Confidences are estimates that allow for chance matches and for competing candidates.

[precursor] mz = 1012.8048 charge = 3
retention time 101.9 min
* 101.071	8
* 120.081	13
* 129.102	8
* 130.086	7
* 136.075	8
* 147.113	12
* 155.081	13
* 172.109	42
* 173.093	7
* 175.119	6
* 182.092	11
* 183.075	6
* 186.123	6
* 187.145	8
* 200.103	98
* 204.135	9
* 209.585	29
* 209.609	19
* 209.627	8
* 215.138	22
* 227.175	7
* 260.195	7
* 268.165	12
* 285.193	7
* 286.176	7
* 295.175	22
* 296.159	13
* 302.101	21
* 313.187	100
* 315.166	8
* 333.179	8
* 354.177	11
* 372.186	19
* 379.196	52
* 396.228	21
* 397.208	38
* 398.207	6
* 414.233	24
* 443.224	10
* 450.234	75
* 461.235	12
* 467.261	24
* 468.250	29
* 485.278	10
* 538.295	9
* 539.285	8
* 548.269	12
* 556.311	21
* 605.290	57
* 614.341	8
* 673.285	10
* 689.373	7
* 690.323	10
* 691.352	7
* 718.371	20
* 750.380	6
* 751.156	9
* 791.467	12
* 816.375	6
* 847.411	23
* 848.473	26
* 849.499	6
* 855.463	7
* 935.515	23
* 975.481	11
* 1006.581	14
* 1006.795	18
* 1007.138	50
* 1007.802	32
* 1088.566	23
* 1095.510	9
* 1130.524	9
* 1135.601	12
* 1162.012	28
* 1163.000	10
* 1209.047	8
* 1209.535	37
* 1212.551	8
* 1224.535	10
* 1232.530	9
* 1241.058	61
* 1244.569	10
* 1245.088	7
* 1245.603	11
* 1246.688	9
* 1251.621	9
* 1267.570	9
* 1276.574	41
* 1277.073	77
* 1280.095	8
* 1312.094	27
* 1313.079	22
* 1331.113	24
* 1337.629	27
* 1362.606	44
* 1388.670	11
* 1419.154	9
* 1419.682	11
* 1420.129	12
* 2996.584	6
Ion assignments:
147.113 → y1 +K
204.135 → y2 +G
333.179 → y3 +E
461.235 → y4 +Q
548.269 → y5 +S
605.290 → y6 +G
718.371 → y7 +I
847.411 → y8 +E
975.481 → y9 +Q
1088.566 → y10 +L
1251.621 → y11 +Y
1388.670 → y12 +H
1162.012 → y21²⁺
1212.551 → y22²⁺ +T
1241.058 → y23²⁺ +G
1276.574 → y24²⁺ +A
1312.094 → y25²⁺ +A
1362.606 → y26²⁺ +T
1419.154 → y27²⁺ +I
200.103 → b2 +QA
313.187 → b3 +I
414.233 → b4 +T
485.278 → b5 +A
556.311 → b6 +A
1095.510 → b21²⁺
1245.088 → b24²⁺ +EIG
129.102 → y1-H2O
130.086 → y1-NH3
186.123 → y2-H2O
315.166 → y3-H2O
443.224 → y4-H2O
1232.530 → y23-NH3²⁺
1244.569 → y24-CH4SO²⁺
1267.570 → y24-H2O²⁺
182.092 → b2-H2O
183.075 → b2-NH3
295.175 → b3-H2O
296.159 → b3-NH3
396.228 → b4-H2O
397.208 → b4-NH3
467.261 → b5-H2O
468.250 → b5-NH3
538.295 → b6-H2O
539.285 → b6-NH3
1280.095 → b25-NH3²⁺
101.071 → a1
172.109 → a2
285.193 → a3
1006.795 → precursor-H2O³⁺
1007.138 → precursor-NH3³⁺
155.081 → TA-H2O internal
173.093 → TA internal
187.145 → IT-CO internal
215.138 → IT internal
268.165 → AIT-H2O internal
286.176 → AIT internal
136.075 → immonium Y
1277.073 → y24²⁺ isotope
Candidates:
1. QAITAAGTGC(+57.02)M(+15.99)AALDAEHYLQEIGSQEGK (prob. 0.99)
Mods: carbamidomethylation on C10 and oxidation on M11
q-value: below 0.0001
Measured neutral mass: 3035.393 Da
Order not shown by the fragments: Q1-A2, G9-E17

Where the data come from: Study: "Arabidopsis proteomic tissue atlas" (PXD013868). The specimen is from Arabidopsis thaliana. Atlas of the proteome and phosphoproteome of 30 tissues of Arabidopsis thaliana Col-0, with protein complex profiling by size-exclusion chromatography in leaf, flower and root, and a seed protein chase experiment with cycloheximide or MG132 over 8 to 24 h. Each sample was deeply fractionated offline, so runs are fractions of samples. Sample conditions: strain: Columbia-0; genotype: wild type. Proteolysis: trypsin. Acquisition details: instrument Q Exactive HF, fragmentation HCD.